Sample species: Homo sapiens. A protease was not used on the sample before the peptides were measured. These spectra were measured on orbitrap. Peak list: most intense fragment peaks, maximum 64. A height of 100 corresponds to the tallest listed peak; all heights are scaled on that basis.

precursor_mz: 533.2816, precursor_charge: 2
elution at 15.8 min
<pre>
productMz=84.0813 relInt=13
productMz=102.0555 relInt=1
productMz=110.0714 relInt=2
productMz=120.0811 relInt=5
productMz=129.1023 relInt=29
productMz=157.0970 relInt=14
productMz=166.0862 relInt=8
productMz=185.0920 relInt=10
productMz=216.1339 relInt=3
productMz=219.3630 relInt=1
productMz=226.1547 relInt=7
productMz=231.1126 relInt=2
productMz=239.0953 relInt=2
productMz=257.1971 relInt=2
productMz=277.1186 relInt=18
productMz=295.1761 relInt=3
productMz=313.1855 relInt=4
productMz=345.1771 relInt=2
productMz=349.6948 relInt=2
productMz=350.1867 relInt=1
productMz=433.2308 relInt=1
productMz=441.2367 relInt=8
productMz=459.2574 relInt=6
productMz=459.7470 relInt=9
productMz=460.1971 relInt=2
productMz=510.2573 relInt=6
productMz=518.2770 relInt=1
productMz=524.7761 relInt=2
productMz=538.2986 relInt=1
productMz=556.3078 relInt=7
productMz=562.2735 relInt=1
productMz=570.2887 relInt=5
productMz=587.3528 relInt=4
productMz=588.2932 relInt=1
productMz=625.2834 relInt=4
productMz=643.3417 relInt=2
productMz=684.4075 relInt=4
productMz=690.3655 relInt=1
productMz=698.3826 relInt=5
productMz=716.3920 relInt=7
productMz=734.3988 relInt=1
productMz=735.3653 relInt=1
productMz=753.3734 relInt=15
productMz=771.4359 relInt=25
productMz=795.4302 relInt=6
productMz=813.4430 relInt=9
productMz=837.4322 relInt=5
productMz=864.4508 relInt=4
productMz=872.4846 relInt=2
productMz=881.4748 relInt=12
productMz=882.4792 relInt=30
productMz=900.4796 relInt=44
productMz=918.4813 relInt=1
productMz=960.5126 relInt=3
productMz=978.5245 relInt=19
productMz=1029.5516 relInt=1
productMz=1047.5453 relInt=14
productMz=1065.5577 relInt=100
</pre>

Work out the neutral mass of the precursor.
1064.549 Da, which is the difference m/z − 1.00728 multiplied by 2.

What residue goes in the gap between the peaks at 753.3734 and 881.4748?
The spacing comes out at 128.1014. That corresponds to lysine (K), residue mass 128.0950.

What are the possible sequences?
SPKKDSKEF (99%)

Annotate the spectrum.
imm(K-NH3) at 84.08, imm(E) at 102.06, imm(F) at 120.08, a2 at 157.10, y1 at 166.09, b2 at 185.09, int SK at 216.13, int PK at 226.15, int KK at 257.20, y2-H2O at 277.12, b3-H2O at 295.18, b3 at 313.19, int SKE at 345.18, y7²⁺ at 441.24, int KKDS at 459.26, y4 at 510.26, b5-H2O at 538.30, b5 at 556.31, y5 at 625.28, b6 at 643.34, int PKKDSK at 684.41, y6-H2O at 735.37, y6 at 753.37, b7 at 771.44, y7-NH3 at 864.45, a8 at 872.48, y7 at 881.47, b8 at 900.48, y8-H2O at 960.51, y8 at 978.52, precursor at 1065.56

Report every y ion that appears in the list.
y1, y4, y5, y6, y7 and y8.

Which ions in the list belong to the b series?
b2, b3, b5, b6, b7 and b8.

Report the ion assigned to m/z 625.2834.
m/z 625.2834 = y5; the last 5 residues (DSKEF), charge 1+.

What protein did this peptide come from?
ESF1 homolog (ESF1, Q9H501), residues 153 to 161.